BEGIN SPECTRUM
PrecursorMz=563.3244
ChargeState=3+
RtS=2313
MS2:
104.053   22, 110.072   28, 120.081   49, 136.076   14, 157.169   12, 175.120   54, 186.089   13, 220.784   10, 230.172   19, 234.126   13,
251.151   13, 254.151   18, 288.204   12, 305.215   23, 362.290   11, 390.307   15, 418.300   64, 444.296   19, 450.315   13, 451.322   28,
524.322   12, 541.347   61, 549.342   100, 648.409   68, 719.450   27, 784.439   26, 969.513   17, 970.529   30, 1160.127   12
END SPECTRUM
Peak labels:
* 549.342 = b2+
* 648.409 = b3+
* 418.300 = b1+
* 541.347 = y5+
* 175.120 = y1+
* 719.450 = b4+
* 784.439 = y7+
* 305.215 = whole tag
* 104.053 = immonium M
* 444.296 = y4+
* 254.151 = internal PGV
* 969.513 = y9+
* 390.307 = a1+
* 186.089 = internal AN
* 524.322 = y5-NH3+
* 288.204 = y2+
Leading candidate: [TMTpro]-IMVANANEPGVLR, 99%
Modified residues: a TMTpro tag on the N-terminus | Chemical formula: C67[13C]7H127N19[15N]2O21S | Calculated monoisotopic mass: 1686.9412 Da | Error: +6.0 ppm | Cleavages seen: 9 of 12 | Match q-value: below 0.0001 | Protein's organism: Mus musculus | Observed mass: 1686.951 Da

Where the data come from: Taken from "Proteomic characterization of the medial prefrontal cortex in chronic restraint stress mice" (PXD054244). The sample analysed here came from Mus musculus. The sample: material: medial prefrontal cortex. Proteolysis was carried out with trypsin. The spectra were recorded on Orbitrap Fusion Lumos.